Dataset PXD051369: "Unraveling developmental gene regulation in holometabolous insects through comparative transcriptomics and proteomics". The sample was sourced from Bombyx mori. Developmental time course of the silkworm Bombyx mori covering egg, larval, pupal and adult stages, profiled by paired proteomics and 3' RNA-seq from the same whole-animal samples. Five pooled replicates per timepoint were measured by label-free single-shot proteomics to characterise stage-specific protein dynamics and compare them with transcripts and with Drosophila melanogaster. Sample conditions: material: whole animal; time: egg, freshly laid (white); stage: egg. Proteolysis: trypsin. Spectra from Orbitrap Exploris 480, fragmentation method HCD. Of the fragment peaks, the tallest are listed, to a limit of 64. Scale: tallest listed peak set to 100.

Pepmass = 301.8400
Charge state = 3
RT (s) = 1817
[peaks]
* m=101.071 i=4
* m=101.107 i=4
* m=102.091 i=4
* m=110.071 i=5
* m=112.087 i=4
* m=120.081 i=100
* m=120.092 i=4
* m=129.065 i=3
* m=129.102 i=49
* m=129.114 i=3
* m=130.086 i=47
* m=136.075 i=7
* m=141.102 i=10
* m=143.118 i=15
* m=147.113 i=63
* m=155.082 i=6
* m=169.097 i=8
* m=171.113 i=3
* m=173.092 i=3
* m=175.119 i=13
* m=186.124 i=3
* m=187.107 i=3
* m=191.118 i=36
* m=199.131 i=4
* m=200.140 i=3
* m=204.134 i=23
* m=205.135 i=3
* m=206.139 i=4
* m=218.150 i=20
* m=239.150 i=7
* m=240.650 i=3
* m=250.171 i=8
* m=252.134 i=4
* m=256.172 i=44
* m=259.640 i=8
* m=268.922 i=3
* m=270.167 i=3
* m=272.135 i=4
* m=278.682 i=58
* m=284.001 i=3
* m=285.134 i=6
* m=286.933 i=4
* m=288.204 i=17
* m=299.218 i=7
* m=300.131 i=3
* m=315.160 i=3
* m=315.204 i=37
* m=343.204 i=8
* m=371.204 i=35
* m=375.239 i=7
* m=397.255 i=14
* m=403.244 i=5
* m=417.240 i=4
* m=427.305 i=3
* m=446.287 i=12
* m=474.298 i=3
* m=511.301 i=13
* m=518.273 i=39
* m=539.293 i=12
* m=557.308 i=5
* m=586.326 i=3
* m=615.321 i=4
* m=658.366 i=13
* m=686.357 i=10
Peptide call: AFVRDPAK (99%)
Calculated monoisotopic mass: 902.4974 Da
Error: +0.8 ppm
Intensity explained: 55%
Cleavages seen: 5 of 7
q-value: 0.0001
Protein match: NAD(P)-binding domain-containing protein (A0A8R2R8H8)
Protein's organism: Bombyx mori
Precursor neutral mass: 902.498 Da
Matched peaks: K immonium = 101.107 | R-NH3 immonium = 112.087 | F immonium = 120.081 | y1-H2O = 129.102 | R immonium = 129.114 | y1-NH3 = 130.086 | y1 = 147.113 | a2 = 191.118 | y2-H2O = 200.140 | y2 = 218.150 | y3 = 315.204 | y6^2 = 343.204 | VRD internal = 371.204 | FVR internal = 403.244 | FVRD internal = 518.273 | y5 = 586.326 | a6 = 658.366 | b6 = 686.357